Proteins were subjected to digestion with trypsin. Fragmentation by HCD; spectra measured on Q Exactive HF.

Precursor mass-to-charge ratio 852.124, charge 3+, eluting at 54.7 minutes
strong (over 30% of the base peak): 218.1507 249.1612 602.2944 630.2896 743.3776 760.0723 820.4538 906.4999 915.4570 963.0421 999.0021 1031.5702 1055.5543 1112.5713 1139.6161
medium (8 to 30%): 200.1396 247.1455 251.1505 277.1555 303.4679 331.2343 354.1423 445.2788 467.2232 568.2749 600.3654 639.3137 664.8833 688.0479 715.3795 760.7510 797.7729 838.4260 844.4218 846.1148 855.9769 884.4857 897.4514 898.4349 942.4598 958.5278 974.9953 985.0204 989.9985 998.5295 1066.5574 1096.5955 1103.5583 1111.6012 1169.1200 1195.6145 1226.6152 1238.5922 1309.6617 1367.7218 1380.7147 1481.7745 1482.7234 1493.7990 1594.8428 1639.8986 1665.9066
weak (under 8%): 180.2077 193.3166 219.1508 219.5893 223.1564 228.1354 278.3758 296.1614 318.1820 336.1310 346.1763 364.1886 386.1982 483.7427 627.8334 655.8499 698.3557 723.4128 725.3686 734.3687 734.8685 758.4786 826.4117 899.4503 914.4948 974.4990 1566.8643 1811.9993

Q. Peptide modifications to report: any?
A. No, none.

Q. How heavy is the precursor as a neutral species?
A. Evaluating 3 × (m/z − 1.00728) gives 2553.350 Da.

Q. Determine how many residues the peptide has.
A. Length: 23 residues.

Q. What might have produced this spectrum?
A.
- YISEHLTAPVDELGRDSLINIAK (99%)

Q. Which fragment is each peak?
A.
- y17^2, 906.50
- b20^2, 1112.57
- y18^2, 963.04
- a2, 249.16
- b6, 743.38
- y15^2, 820.45
- b5, 630.29
- y21^2, 1139.62
- y2, 218.15
- y19^2, 1031.57
- b18^2, 999.00
- b19^2, 1055.55
- y21^3, 760.07
- b8, 915.46
- a5, 602.29
- y16^2, 855.98
- internal SEH, 354.14
- b2, 277.16
- b8-18, 897.45
- y12^2, 664.88
- b7, 844.42
- y3, 331.23
- y4, 445.28
- y2-18, 200.14
- y15, 1639.90
- b21^2, 1169.12
- precursor-18^3, 846.11
- y22^3, 797.77
- a6, 715.38
- b18-18^2, 990.00
- b20-18^2, 1103.56
- internal HL, 251.15
- b17^2, 942.46
- b11, 1226.62
- b22-18^2, 1195.61
- internal ISEH, 467.22
- y11^2, 600.37
- internal IN, 228.14
- internal HL-28, 223.16
- internal SEH-18, 336.13
- b13^2, 734.87
- y17, 1812.00
- b7-18, 826.41
- b3, 364.19
- y7, 758.48
- b6-18, 725.37
- b3-18, 346.18